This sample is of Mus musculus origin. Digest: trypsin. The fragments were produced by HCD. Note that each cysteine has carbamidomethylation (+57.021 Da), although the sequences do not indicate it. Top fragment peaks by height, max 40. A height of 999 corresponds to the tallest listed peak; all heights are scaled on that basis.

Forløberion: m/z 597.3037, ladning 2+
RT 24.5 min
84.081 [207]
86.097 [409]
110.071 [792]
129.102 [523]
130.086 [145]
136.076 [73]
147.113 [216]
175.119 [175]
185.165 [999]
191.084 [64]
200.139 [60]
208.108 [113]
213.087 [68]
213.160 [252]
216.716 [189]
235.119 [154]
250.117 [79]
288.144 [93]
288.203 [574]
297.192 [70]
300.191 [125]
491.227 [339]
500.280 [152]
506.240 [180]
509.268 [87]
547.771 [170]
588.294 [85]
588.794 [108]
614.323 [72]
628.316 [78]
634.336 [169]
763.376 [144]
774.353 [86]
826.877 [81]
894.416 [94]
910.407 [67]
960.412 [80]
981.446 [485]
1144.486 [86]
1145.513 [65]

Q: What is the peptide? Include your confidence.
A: VISMEKGGNMK
Match confidence: confident

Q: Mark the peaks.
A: 147.11 (y1), 506.24 (y5), 634.34 (y6), 763.38 (y7), 894.42 (y8), 981.45 (y9), 491.23 (y9^2), 547.77 (y10^2), 213.16 (b2), 300.19 (b3), 129.10 (y1-18), 130.09 (y1-17), 185.17 (a2), 588.29 (p-18^2), 588.79 (p-17^2), 84.08 (imm(K-17)), 86.10 (imm(L/I))

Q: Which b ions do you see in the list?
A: b2 and b3.

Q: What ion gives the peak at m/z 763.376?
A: m/z 763.376 is due to y7, that is, the last 7 residues (EKGGNMK), charge 1+.

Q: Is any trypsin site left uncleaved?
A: Cleavage was missed after K6, for a total of 1.

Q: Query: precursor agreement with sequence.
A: Theoretical m/z 597.3045; mass error -1.3 ppm.